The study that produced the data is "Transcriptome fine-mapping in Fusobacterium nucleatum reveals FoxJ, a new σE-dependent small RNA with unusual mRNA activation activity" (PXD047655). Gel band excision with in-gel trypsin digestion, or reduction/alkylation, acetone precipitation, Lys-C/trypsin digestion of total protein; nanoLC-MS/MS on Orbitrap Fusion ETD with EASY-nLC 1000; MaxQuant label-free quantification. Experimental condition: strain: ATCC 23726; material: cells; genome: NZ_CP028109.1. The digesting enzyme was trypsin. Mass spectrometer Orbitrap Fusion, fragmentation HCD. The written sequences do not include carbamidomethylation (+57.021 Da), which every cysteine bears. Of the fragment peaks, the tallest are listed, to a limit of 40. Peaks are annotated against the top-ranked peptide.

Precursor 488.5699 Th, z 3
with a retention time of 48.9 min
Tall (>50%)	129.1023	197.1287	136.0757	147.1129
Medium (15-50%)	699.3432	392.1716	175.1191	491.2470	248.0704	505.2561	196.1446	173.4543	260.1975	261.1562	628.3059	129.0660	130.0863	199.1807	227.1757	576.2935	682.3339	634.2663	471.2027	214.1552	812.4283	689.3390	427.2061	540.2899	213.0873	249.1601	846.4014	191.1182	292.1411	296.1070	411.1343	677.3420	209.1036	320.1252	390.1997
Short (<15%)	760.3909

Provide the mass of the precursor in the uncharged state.
Take the m/z, subtract 1.00728, multiply what remains by 3, and you get 1462.688 Da.

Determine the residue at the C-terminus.
Residue: lysine (K).

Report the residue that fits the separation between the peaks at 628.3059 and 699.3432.
Observed difference: 71.0373. Matching residue: alanine (A). Residue mass: 71.0371.

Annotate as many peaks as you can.
129.1023 y1-H2O, 130.0863 y1-NH3, 136.0757 imm. Y, 147.1129 y1, 214.1552 a2, 390.1997 y3, 411.1343 int(SCY), 471.2027 b4-H2O, 491.2470 y4, 628.3059 y5, 634.2663 b5-H2O, 699.3432 y6, 812.4283 y7

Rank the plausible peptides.
QISCYIAHTNEK 99%

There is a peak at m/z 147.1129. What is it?
The identity of the m/z 147.1129 peak is y1: the last residue (K), charge 1+.

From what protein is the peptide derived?
tRNA uridine 5-carboxymethylaminomethyl modification enzyme MnmG 2 (mnmG2, Q8RI88), residues 243 to 254.

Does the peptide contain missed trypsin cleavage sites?
Zero.

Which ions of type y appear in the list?
y1, y3, y4, y5, y6 and y7.